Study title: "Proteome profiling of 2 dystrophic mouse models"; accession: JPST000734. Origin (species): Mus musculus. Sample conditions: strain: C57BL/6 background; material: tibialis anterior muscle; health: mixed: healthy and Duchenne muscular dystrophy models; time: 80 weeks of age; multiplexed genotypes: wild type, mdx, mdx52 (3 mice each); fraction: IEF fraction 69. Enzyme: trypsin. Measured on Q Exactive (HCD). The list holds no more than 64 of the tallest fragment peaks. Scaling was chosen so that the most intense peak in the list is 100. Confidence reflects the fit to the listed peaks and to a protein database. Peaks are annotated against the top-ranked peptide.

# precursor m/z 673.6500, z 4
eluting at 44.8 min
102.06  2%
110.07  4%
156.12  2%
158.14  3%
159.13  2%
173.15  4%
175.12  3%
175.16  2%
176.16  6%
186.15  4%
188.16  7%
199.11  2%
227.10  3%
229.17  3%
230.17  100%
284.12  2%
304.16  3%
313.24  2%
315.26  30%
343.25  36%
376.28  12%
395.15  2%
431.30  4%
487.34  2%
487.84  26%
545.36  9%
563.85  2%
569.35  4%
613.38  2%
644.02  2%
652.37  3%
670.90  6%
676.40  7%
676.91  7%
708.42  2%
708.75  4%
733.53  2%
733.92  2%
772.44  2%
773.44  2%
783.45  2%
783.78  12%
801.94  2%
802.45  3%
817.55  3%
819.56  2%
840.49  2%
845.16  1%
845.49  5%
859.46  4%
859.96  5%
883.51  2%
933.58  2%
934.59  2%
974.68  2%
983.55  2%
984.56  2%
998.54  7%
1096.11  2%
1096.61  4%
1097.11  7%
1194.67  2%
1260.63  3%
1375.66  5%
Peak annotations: 376.28 y1 +K[TMT6plex], 733.53 y2 +K[TMT6plex], 431.30 y3^2 +Q, 974.68 y4 +I, 487.84 y4^2, 545.36 y5^2 +D, 676.40 y7^2 +FD, 733.92 y8^2 +D, 783.45 y9^2 +V, 708.42 y12^3 +GE[Methyl]K[TMT6plex], 783.78 y14^3 +PE, 343.25 b1 +[TMT6plex]-I, 569.35 b3 +PE, 563.85 b6^2 +GE[Methyl]K[TMT6plex], 613.38 b7^2 +V, 670.90 b8^2 +D, 801.94 b10^2 +FD, 859.46 b11^2 +D, 315.26 a1, 199.11 internal PE-28, 227.10 internal PE, 284.12 internal PEG, 883.51 internal PEGE[Methyl]K[TMT6plex]V, 102.06 immonium E, 230.17 tag ion, 676.91 y7^2 M+1, 708.75 y12^3 M+1, 802.45 b10^2 M+1, 859.96 b11^2 M+1
Possible sequences:
- [TMT6plex]-IPEGE[Methyl]K[TMT6plex]VDFDDIQK[TMT6plex]K[TMT6plex] | favoured, 80%
- [TMT6plex]-IPE[Methyl]GEK[TMT6plex]VDFDDIQK[TMT6plex]K[TMT6plex] | outside chance, 5%
The peaks do not settle the modification site.
Protein: Troponin T, fast skeletal muscle (Tnnt3, Q9QZ47)
Neutral mass: 2690.571 Da